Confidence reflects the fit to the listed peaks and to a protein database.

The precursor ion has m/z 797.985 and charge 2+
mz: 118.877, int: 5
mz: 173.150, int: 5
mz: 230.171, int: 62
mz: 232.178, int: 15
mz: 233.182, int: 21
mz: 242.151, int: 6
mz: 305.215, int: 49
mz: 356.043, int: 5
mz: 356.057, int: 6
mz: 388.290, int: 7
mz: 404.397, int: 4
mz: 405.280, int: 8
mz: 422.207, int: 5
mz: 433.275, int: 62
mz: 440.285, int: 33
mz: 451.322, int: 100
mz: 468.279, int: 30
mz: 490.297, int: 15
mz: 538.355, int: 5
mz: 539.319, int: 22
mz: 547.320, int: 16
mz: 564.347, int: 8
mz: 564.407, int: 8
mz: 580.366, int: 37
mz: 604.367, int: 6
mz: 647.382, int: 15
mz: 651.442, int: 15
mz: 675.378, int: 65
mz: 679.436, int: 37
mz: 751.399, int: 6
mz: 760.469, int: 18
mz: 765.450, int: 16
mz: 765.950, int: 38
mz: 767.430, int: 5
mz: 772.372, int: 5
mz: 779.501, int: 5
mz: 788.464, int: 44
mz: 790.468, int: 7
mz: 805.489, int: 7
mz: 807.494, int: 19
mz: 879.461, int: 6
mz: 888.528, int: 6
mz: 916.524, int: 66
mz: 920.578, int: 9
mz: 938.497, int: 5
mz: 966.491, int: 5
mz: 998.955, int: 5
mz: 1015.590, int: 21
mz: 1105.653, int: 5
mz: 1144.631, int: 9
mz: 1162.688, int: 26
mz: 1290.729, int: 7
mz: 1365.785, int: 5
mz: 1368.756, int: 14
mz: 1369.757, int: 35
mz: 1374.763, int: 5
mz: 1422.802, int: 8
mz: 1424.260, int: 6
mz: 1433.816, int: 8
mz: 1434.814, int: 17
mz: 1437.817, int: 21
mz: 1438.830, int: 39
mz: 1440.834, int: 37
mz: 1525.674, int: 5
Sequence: [+304.2071]-QGGQLQVEK[+304.2071] (0.90)
Intensity explained: 53%
Cleavages seen: 8 of 8
From protein: FYVE and coiled-coil domain-containing protein 1 (Fyco1, Q8VDC1)
Position in protein: 270-278
Measured neutral mass: 1593.955 Da
Order not shown by the fragments: none
Ions assigned: 242.151: QL internal, 305.215: intact tag, 405.280: a1, 433.275: b1, 451.322: y1, 490.297: b2, 547.320: b3, 580.366: y2, 647.382: a4, 675.378: b4, 679.436: y3, 760.469: a5, 788.464: b5, 790.468: y4-NH3, 807.494: y4, 888.528: a6, 916.524: b6, 920.578: y5, 1015.590: b7, 1105.653: y7, 1144.631: b8, 1162.688: y8

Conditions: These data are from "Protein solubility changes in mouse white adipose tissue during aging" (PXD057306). Derived from Mus musculus. The study examines how protein solubility (the insoluble proteome) changes in mouse white adipose tissue with aging. Soluble and insoluble tissue fractions were labeled with 18-plex TMT, pooled into one mix, and analyzed as a series of basic pH reverse phase fractions. Recorded for this sample: run type: fraction series; material: white adipose tissue; fraction: basic pH reverse phase fraction 26. The protein sample was treated with trypsin for digestion. Instrument and fragmentation method: Q Exactive HF, HCD.